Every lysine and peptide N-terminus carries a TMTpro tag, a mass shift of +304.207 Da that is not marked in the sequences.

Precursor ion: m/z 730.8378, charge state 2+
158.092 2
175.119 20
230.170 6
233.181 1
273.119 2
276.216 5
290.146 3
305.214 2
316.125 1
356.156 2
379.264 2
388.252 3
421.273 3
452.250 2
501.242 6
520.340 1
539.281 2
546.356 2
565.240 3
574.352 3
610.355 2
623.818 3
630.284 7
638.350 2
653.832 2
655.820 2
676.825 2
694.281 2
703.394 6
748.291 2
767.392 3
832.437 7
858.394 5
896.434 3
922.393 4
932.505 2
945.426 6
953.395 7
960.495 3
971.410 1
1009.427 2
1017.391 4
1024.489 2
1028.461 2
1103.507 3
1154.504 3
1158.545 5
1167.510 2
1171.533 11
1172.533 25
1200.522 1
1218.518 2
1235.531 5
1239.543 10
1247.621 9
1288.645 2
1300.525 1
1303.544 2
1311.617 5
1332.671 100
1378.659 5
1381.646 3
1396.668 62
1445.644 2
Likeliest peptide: M[Oxidation]SVEEQM[Oxidation]DR, 99%
Formula: C51[13C]7H98N14[15N]2O23S2 | Monoisotopic mass: 1459.6608 Da | Precursor error: +0.2 ppm | Explained intensity: 28% | Cleavages seen: 8 of 8 | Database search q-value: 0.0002 | Source protein: Pleckstrin homology domain-containing family A member 6 (Plekha6, Q7TQG1) | Location: 944-952 | Precursor neutral mass: 1459.661 Da | Residues the ladder does not order: none
Peak annotations:
y1 175.12
y2 290.15
y4 565.24
y5 694.28
y7 922.39
y8 1009.43
b1 452.25
b2 539.28
b3 638.35
b4 767.39
b5 896.43
b6 1024.49
b7 1171.53
y1-NH3 158.09
y2-NH3 273.12
y4-CH4SO 501.24
y5-CH4SO 630.28
y7-CH4SO 858.39
y8-CH4SO 945.43
b3-CH4SO 574.35
b4-CH4SO 703.39
b5-CH4SO 832.44
b6-CH4SO 960.50
b7-NH3 1154.50
a3 610.36
whole tag 305.21

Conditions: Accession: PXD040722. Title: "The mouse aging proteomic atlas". The biological material was derived from Mus musculus. Experimental condition: strain: C57BL/6J; genotype: wild type; mixed in run: ages 6, 15, 24 and 30 months. The sample was digested using trypsin. MS/MS acquired on Orbitrap Fusion Lumos.